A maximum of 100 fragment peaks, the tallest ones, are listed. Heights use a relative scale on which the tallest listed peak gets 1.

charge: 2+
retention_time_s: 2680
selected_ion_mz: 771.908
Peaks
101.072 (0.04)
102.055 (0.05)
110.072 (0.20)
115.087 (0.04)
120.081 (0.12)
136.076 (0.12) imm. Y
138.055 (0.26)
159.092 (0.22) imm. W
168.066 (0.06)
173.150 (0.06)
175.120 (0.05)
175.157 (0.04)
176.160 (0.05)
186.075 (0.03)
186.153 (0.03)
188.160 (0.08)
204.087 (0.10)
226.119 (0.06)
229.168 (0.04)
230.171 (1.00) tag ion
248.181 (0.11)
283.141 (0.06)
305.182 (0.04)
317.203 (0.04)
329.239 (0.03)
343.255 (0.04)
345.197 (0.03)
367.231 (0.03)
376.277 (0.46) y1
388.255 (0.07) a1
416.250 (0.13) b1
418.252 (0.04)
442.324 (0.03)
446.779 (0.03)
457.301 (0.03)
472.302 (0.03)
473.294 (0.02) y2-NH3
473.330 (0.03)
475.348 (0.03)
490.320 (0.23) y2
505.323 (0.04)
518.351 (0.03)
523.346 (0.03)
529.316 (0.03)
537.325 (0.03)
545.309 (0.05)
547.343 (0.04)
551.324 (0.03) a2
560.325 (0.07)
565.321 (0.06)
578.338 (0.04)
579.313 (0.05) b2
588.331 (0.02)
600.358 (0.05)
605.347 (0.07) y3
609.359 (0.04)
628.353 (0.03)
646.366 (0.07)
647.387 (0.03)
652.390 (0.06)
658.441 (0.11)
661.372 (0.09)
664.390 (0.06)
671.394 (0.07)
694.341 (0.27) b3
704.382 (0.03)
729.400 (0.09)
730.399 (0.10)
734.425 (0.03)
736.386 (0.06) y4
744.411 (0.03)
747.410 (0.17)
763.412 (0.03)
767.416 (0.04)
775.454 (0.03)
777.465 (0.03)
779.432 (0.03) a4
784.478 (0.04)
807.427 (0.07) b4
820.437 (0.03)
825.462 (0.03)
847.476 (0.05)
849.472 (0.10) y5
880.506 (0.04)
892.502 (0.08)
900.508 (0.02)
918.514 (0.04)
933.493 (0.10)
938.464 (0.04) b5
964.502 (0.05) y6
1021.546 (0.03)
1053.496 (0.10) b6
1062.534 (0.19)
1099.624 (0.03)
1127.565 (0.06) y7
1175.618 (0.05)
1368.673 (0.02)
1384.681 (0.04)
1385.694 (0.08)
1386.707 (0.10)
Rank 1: [TMT6plex]-WYDLMDNK[TMT6plex] (secure, 99%)
Matched intensity: 41% | Bond coverage: 7 of 7 | Taxon: Homo sapiens | Residues the ladder does not order: none
Likely also present: [TMT6plex]-STFVLDEFK[TMT6plex] (2+), giving b2 at 418.252; y2 at 523.346; b3 at 565.321; y3 at 652.390; b4 at 664.390; y4 at 767.416; y5 at 880.506; b6 at 892.502; b7 at 1021.546

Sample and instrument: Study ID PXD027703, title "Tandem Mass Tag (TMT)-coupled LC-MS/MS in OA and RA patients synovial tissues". The biological source of the sample is Homo sapiens. Protein digestion was performed with trypsin. Instrument: Q Exactive, HCD.